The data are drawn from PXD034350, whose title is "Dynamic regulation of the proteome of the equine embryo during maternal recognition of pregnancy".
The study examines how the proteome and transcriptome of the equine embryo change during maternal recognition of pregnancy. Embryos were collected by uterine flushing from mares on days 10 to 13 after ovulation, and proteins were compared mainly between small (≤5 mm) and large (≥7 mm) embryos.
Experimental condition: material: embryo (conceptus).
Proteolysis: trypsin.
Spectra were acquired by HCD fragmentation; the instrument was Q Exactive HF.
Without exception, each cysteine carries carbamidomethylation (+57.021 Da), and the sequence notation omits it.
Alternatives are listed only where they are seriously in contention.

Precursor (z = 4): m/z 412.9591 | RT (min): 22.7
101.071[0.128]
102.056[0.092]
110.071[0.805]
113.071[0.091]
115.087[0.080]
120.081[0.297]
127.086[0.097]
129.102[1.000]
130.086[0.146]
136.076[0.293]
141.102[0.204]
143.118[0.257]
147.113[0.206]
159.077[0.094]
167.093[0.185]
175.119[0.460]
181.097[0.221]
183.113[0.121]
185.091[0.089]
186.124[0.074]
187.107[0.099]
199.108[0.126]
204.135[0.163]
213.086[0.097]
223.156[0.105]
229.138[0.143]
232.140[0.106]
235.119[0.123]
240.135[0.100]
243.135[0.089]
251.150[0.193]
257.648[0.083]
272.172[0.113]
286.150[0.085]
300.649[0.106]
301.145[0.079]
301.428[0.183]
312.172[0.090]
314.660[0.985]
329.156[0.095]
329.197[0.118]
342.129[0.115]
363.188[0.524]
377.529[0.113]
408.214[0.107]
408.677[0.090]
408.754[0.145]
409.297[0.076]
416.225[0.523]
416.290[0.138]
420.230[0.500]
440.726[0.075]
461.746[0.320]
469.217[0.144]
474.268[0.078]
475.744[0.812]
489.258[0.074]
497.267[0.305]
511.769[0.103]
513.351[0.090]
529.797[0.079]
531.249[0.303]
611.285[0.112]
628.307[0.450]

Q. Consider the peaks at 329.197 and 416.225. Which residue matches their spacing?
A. gap=87.028; residue=serine (S); residue mass=87.032

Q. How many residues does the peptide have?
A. A total of 15 residues.

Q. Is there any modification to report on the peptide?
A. No, there is none to report.

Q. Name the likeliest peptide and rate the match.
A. RREEGPPQAPDSPGR, secure

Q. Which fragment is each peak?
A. 314.66 is b5²⁺ | 475.74 is b8²⁺ | 363.19 is b6²⁺ | 416.23 is y4 | 175.12 is y1 | 628.31 is b5 | 531.25 is y5 | 101.07 is immonium Q | 329.20 is y3 | 611.29 is b5-NH3 | 232.14 is y2 | 102.06 is immonium E | 312.17 is y3-NH3 | 286.15 is b4²⁺

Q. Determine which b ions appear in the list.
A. b4, b5, b6 and b8.

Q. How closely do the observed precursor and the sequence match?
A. Compared with the calculated m/z (412.9592), the error amounts to -0.3 ppm.

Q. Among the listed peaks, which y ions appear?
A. y1, y2, y3, y4 and y5.

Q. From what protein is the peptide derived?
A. Structural maintenance of chromosomes protein (SMC4, A0A9L0RBG1), residues 13 to 27.